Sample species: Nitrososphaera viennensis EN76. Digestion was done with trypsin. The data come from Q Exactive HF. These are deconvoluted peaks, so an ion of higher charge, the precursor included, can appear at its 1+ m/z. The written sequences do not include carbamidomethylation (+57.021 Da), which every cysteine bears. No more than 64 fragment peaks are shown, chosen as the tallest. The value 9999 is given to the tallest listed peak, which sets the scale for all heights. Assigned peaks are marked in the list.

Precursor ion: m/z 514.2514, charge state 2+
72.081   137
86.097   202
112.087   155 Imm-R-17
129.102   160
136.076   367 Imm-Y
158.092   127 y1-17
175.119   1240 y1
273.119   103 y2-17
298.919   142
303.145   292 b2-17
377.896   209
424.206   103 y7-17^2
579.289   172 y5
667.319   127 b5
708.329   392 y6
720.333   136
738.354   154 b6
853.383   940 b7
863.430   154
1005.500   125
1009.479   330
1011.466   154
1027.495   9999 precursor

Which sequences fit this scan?
YREFAADR (0.99)